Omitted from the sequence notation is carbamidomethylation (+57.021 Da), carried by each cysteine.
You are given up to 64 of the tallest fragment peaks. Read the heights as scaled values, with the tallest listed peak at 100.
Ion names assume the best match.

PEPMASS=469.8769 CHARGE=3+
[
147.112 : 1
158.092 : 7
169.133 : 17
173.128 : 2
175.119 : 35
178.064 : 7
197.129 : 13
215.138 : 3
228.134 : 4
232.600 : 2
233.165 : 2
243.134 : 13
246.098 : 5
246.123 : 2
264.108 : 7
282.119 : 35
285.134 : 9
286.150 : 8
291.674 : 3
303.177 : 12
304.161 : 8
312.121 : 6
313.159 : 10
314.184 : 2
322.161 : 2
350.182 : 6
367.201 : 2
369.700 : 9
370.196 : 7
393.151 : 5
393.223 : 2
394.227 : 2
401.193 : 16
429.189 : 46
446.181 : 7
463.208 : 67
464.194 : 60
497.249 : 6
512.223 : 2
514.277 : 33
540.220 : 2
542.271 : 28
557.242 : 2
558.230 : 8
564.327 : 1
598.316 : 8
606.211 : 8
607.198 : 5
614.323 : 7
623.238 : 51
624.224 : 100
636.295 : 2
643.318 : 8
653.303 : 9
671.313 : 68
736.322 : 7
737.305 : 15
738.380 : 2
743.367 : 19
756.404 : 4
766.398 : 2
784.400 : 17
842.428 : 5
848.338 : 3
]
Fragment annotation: 175.119 -> y1 +R; 304.161 -> y2 +Q[Deamidated]; 464.194 -> y3 +C; 232.600 -> y3 2+; 624.224 -> y4 +C; 737.305 -> y5 +L; 282.119 -> b3 +GSH; 429.189 -> b4 +F; 542.271 -> b5 +I; 671.313 -> b6 +E; 784.400 -> b7 +L; 158.092 -> y1-NH3; 286.150 -> y2-H2O; 446.181 -> y3-H2O; 606.211 -> y4-H2O; 607.198 -> y4-NH3; 848.338 -> y6-H2O; 264.108 -> b3-H2O; 653.303 -> b6-H2O; 766.398 -> b7-H2O; 401.193 -> a4; 514.277 -> a5; 643.318 -> a6; 756.404 -> a7; 215.138 -> internal IE-CO; 243.134 -> internal IE; 285.134 -> internal HF
Call: GSHFIELCCQ[Deamidated]R (99%)
Modifications: deamidation on Q10
Calculated monoisotopic mass: 1406.6071 Da
Error: +1.3 ppm
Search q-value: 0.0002
Source protein: Probable methylcrotonoyl-CoA carboxylase beta chain, mitochondrial (mccc-2, P34385)
Location: 429-439
Observed mass: 1406.609 Da

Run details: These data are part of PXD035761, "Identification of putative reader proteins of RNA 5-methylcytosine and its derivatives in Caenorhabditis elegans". The sample was sourced from Caenorhabditis elegans. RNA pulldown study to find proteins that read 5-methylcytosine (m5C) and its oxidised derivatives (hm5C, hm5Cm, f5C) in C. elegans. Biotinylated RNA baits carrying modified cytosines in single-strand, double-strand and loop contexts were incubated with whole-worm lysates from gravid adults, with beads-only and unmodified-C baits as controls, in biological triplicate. Digestion enzyme: trypsin. Analysis was carried out on Q Exactive. Fragment peaks have been charge-reduced to 1+ wherever their charge could be determined.